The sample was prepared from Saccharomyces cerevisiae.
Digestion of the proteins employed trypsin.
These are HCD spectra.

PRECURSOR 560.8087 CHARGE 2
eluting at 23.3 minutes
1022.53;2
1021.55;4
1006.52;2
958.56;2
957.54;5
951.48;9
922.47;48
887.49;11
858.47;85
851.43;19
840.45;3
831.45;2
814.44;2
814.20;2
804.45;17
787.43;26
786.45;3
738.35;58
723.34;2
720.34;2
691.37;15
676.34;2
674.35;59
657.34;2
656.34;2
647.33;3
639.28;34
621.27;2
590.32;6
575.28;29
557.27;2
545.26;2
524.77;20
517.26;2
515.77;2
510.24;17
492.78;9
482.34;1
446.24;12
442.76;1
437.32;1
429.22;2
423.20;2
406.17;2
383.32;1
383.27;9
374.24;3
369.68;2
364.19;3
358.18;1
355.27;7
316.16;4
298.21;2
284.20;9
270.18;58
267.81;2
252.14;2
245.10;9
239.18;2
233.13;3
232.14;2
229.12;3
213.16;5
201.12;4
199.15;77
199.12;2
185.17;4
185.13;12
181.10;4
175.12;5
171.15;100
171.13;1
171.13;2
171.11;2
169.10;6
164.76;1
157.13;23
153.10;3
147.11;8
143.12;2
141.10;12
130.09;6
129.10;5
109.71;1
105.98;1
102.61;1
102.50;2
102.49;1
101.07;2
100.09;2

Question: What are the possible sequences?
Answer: VVAIVESTM[Oxidation]R
Reliability: 0.99

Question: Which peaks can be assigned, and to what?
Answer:
175.12 y1
423.20 y3
510.24 y4
639.28 y5
738.35 y6
369.68 y6++
851.43 y7
922.47 y8
1021.55 y9
199.15 b2
270.18 b3
383.27 b4
482.34 b5
446.24 y4-CH4SO
575.28 y5-CH4SO
621.27 y5-H2O
674.35 y6-CH4SO
720.34 y6-H2O
787.43 y7-CH4SO
858.47 y8-CH4SO
957.54 y9-CH4SO
171.15 a2
355.27 a4
143.12 int VA-CO
157.13 int AI-CO
171.11 int VA
185.13 int AI
185.17 int IV-CO
201.12 int VE-CO
213.16 int IV
229.12 int VE
284.20 int VAI
Probably mixed in: APM[Oxidation]LTTDNLK [z=2] - y1 147.11, b2 169.10, y3 374.24, b4 429.22, y5 590.32, y6 691.37, y7 804.45